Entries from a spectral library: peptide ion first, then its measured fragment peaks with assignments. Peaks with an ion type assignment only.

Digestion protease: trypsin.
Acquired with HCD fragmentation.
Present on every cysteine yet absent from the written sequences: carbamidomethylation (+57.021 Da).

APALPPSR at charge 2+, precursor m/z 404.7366
141.102 <21> "a(2)"
169.097 <39> "b(2)"
175.119 <44> "y(1)"
240.134 <25> "b(3)"
369.218 <11> "y(7)^2"
456.258 <100> "y(4)"
569.341 <11> "y(5)"
622.360 <13> "y(6)-18"
640.377 <29> "y(6)"
Confidence: 98%

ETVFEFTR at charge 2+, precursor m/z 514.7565
120.081 <100> "imm(F)"
175.119 <27> "y(1)"
213.087 <29> "b(2)-18"
423.234 <30> "y(3)"
552.277 <46> "y(4)"
699.345 <85> "y(5)"
798.411 <28> "y(6)"
Confidence: 99%

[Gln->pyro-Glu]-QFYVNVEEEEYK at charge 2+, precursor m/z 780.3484
120.081 <14> "imm(F)"
129.103 <7> "y(1)-18"
130.086 <5> "y(1)-17"
136.076 <100> "imm(Y)"
147.113 <9> "y(1)"
186.123 <5> "VN-28 internal"
214.118 <7> "VN internal"
259.091 <5> "EE internal"
310.175 <12> "y(2)"
394.173 <7> "a(3)"
422.169 <24> "b(3)"
521.236 <11> "b(4)"
568.261 <8> "y(4)"
697.300 <11> "y(5)"
734.347 <7> "b(6)"
808.331 <5> "y(6)-18"
826.349 <25> "y(6)"
925.410 <15> "y(7)"
1022.427 <8> "y(8)-17"
1039.463 <33> "y(8)"
1138.521 <8> "y(9)"
Confidence: 99%

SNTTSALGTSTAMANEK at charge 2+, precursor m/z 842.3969
129.102 <13> "y(1)-18"
202.083 <30> "b(2)"
285.119 <11> "b(3)-18"
303.131 <12> "b(3)"
373.178 <11> "y(3)-17"
386.167 <17> "b(4)-18"
390.200 <16> "y(3)"
461.236 <21> "y(4)"
544.235 <10> "b(6)-18"
592.273 <18> "y(5)"
632.297 <27> "y(13)-17^2"
764.359 <16> "y(7)"
851.383 <14> "y(8)"
952.434 <16> "y(9)"
1009.462 <100> "y(10)"
1122.548 <54> "y(11)"
1193.583 <20> "y(12)"
1280.606 <25> "y(13)"
1381.639 <11> "y(14)"
1382.636 <14> "y(14) iso1"
Confidence: 99%

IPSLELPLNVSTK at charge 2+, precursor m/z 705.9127
102.056 <8> "imm(E)"
129.102 <21> "y(1)-18"
147.113 <16> "y(1)"
157.097 <9> "PS-28 internal"
167.082 <8> "PS-18 internal"
183.149 <18> "a(2)"
185.092 <23> "PS internal"
201.124 <12> "SL internal"
211.144 <18> "b(2)"
228.134 <9> "LN internal"
280.166 <19> "b(3)-18"
298.175 <19> "b(3)"
330.166 <8> "SLE internal"
335.192 <12> "y(3)"
427.220 <29> "PSLE internal"
512.309 <10> "a(5)"
540.302 <23> "b(5)"
649.372 <35> "y(12)^2"
758.441 <100> "y(7)"
871.529 <33> "y(8)"
1113.643 <21> "y(10)"
1200.688 <35> "y(11)"
Confidence: 99%